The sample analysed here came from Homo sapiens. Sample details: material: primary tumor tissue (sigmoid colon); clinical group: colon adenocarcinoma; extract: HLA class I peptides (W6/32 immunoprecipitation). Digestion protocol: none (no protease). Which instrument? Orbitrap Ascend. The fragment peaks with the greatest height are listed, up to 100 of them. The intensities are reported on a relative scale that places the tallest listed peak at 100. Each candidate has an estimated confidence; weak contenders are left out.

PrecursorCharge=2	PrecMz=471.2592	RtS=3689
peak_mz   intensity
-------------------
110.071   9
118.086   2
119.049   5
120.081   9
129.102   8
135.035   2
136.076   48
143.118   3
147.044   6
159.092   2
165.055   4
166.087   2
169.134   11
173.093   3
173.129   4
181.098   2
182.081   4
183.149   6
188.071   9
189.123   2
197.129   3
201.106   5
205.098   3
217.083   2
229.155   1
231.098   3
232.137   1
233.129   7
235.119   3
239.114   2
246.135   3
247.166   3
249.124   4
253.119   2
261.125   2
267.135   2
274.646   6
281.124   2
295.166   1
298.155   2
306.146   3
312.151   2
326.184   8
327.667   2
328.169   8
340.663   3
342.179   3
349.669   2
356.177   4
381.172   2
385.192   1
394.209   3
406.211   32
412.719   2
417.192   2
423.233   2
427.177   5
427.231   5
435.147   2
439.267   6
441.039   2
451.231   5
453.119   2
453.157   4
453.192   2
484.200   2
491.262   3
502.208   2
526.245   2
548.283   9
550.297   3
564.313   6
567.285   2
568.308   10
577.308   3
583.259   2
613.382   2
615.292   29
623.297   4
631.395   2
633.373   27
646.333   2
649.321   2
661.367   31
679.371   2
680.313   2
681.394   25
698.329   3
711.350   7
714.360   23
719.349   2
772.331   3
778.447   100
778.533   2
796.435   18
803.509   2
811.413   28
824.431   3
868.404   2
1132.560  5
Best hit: YPIELHGI (very strong)
Mods: none; Calculated mass: 940.5018 Da; Precursor mass error: +2.2 ppm; Backbone bonds with an ion: 6 of 7; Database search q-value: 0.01; Protein: Methyl-CpG-binding domain protein 4 (MBD4, O95243); Residues: 530-537; Observed mass: 940.504 Da; Residues whose order the peaks leave open: G7-I8
Peaks accounted for: 189.123 is y2, 326.184 is y3, 439.267 is y4, 568.308 is y5, 681.394 is y6, 778.447 is y7, 261.125 is b2, 550.297 is y5-H2O, 233.129 is a2, 110.071 is imm. H, 136.076 is imm. Y
Probable co-eluting peptide: MPVGMTHGL (2+), giving 328.169 is b3, 385.192 is b4, 427.231 is y4, 615.292 is y6, 714.360 is y7, 811.413 is y8